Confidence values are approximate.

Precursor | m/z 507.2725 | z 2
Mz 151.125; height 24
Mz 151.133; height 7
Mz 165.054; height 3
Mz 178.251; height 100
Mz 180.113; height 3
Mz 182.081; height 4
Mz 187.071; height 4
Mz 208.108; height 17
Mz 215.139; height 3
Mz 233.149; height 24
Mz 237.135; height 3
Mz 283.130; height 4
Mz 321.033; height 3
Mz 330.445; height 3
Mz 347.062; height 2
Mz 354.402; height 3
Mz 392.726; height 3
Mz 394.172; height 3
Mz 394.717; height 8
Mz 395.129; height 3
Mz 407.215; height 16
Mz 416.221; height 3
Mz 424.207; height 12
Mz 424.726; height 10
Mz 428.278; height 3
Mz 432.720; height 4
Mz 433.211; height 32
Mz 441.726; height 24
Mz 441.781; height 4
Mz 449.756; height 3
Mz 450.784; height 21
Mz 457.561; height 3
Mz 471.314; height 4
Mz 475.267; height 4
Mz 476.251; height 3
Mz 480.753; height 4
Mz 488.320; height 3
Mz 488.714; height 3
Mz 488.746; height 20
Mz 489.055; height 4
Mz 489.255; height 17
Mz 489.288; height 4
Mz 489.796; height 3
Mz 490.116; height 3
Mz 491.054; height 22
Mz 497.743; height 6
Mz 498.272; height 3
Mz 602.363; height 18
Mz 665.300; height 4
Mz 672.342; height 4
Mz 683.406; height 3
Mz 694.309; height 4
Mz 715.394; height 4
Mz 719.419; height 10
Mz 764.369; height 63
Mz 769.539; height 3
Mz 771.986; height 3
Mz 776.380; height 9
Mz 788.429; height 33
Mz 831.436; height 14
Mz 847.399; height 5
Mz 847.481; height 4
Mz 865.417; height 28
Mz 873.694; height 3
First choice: QPGENRVTL (0.98)
Modifications: none; Elemental formula: C42H72N14O15; Theoretical neutral mass: 1012.5302 Da; Explained intensity: 41%; Cleavages seen: 5 of 8; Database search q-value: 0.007; Precursor neutral mass: 1012.530 Da
Annotated peaks: 187.07 internal GE | 208.11 b(2)-H2O | 215.14 y(2)-H2O | 233.15 y(2) | 394.17 b(4)-H2O | 394.72 y(7)++ | 432.72 b(8)-H2O++ | 433.21 b(8)-NH3++ | 441.73 b(8)++ | 488.32 y(4) | 498.27 p-H2O++ | 602.36 y(5) | 665.30 b(6)-NH3 | 764.37 b(7)-NH3 | 788.43 y(7) | 865.42 b(8)-NH3

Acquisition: Species of origin: Homo sapiens. Data were acquired on peptides that had not been treated with a protease. Tandem mass spectra were obtained by CID.